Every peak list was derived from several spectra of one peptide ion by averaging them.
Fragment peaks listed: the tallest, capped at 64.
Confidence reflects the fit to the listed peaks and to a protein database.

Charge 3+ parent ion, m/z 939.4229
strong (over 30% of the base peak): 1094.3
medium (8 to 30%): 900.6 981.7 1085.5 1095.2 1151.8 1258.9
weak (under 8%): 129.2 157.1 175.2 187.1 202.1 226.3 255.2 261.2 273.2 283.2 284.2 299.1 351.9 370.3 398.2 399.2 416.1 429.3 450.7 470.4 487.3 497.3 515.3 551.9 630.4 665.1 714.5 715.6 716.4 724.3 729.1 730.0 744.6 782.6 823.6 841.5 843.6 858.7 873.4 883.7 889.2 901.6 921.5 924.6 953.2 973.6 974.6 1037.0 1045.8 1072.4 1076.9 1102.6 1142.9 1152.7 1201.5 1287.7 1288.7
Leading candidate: GGSVDVDPQGGAMSETPESDTPYAHRR 99%
PTMs: none | Intensity explained: 65% | Residues the ladder does not order: G1-S3, S14-E15, P17-E18, S19-D20, T21-P22, Y23-R26
Peak assignments: y1 at 175.2; b3 at 202.1; b4-H2O at 283.2; y5++ at 351.9; b5-H2O at 398.2; b5-H2O M+1 at 399.2; b5 at 416.1; b6-H2O at 497.3; y9++ at 551.9; b7 at 630.4; y11++ at 665.1; y12++ at 715.6; y6-NH3 at 782.6; y14++ at 823.6; y15++ at 889.2; y7 at 900.6; y16++ at 924.6; y17++ at 953.2; y18++ at 981.7; y19++ at 1045.8; y20++ at 1094.3; y9 at 1102.6; y21++ at 1151.8; y22++ at 1201.5; y23++ at 1258.9

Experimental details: The material is from Zea mays. Which fragmentation method? HCD. The fragment scans are low resolution (about ±0.5 m/z).